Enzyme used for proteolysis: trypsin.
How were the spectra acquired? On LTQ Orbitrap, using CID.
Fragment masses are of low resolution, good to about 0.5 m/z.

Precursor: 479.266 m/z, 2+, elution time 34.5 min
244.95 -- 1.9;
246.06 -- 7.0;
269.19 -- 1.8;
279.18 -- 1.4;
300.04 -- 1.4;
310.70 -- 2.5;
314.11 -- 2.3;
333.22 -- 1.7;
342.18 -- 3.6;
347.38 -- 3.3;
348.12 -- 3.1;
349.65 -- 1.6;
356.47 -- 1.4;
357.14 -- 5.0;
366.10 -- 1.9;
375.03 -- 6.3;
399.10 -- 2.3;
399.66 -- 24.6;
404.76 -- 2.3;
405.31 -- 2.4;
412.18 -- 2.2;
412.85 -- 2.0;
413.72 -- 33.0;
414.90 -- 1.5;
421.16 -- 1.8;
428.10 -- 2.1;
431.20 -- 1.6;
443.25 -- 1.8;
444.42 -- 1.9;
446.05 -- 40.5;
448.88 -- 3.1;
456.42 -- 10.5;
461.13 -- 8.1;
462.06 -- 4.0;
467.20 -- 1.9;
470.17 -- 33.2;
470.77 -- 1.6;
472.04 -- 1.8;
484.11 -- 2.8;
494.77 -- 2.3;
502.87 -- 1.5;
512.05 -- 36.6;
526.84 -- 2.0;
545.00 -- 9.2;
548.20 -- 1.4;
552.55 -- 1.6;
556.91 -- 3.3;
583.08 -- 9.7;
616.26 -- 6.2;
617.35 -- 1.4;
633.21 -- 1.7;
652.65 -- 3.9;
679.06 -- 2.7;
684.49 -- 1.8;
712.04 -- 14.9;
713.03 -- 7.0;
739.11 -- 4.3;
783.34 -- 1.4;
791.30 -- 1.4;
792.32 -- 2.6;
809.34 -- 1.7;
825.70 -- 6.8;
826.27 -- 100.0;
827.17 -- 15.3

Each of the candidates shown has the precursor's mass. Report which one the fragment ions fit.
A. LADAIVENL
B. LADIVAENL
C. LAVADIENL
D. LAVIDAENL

Choice B (LADIVAENL).

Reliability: confident
Fragment ions:
- 246.06: y2
- 375.03: y3
- 428.10: y4-H2O
- 446.05: y4
- 470.17: precursor-H2O 2+
- 484.11: a5
- 512.05: b5
- 545.00: y5
- 583.08: b6
- 712.04: b7
- 713.03: b7 iso1
- 826.27: b8
- 827.17: b8 iso1